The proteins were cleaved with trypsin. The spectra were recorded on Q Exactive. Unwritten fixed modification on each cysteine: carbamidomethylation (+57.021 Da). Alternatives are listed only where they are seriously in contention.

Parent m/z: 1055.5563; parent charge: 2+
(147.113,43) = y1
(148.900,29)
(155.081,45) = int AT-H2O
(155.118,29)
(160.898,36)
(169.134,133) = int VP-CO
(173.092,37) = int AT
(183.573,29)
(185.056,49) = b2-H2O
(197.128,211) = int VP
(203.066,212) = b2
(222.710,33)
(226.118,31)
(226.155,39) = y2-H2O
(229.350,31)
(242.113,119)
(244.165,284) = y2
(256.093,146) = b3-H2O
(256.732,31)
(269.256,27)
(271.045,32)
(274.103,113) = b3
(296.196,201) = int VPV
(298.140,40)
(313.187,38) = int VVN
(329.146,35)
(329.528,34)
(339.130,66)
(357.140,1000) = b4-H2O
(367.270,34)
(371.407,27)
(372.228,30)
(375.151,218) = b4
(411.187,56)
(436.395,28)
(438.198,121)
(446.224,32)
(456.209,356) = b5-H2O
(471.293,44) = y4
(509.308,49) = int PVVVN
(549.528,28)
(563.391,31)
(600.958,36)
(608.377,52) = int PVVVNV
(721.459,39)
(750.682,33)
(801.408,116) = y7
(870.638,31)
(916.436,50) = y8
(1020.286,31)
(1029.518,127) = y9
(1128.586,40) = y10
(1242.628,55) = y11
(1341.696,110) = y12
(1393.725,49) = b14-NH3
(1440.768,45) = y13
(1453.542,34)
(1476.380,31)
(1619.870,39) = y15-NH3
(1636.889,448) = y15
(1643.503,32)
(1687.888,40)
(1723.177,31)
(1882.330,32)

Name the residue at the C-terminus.
The residue is lysine (K).

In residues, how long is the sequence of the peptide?
A total of 20 residues.

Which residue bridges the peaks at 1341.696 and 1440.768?
The distance between the peaks is 99.072, which fits the residue mass of valine (V), 99.068.

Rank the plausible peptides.
1) DSATVPVVVNVLDTNDNIPK [high]

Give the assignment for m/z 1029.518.
m/z: 1029.518 | Ion: y9 | Description: the last 9 residues (LDTNDNIPK), charge 1+

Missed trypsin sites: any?
Missed sites: 0.

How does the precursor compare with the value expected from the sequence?
The theoretical value, m/z 1055.5550, yields a relative error of +1.3 ppm.

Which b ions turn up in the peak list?
b2, b3 and b4.